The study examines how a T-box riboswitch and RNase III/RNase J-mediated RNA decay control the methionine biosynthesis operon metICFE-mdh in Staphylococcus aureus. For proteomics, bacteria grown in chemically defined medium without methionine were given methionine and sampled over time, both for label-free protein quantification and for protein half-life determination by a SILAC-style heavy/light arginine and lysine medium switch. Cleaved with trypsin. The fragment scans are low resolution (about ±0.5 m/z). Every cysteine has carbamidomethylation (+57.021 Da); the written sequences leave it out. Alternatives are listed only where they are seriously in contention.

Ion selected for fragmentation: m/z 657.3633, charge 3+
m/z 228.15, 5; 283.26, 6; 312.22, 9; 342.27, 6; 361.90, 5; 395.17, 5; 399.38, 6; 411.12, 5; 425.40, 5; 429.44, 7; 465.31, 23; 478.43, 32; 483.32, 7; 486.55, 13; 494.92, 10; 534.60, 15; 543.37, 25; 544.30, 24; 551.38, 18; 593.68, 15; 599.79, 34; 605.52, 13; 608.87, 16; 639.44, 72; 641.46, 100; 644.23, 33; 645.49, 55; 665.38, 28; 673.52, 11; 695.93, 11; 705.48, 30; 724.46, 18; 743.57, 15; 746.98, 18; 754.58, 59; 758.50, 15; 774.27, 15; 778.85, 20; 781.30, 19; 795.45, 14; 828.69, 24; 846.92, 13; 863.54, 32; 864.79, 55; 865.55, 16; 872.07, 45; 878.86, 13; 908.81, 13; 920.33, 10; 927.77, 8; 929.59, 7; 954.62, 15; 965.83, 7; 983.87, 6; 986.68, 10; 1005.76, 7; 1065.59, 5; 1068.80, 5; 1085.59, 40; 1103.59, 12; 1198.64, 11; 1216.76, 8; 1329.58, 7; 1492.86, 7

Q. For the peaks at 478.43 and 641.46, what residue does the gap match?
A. A gap of 163.03 fits tyrosine (Y), residue mass 163.06.

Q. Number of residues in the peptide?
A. Residues: 18.

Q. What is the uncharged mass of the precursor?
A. Neutral mass: 1969.068 Da; formula: (m/z − 1.00728) × 3.

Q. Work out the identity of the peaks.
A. 342.27 b3; 395.17 b4-H2O; 465.31 b9^2; 478.43 y4; 543.37 b11-H2O^2; 599.79 b12-H2O^2; 608.87 b12^2; 641.46 y5; 665.38 b13^2; 673.52 b6; 746.98 b14^2; 754.58 y6; 795.45 b15^2; 863.54 y16-H2O^2; 908.81 b17^2; 929.59 b9; 954.62 y8; 1085.59 b11-H2O; 1103.59 b11; 1198.64 b12-H2O; 1216.76 b12; 1329.58 b13; 1492.86 b14

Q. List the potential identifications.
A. ILDAMEANASSILYPILK[Label:13C(6)15N(2)] [99%]

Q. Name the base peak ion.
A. m/z 641.46 is due to y5, that is, the last 5 residues (YPILK), charge 1+.

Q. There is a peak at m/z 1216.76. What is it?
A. m/z 1216.76 represents b12, namely the first 12 residues (ILDAMEANASSI), charge 1+.

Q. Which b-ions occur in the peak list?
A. b3, b6, b9, b11, b12, b13, b14, b15 and b17.

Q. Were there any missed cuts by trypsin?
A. Zero missed sites.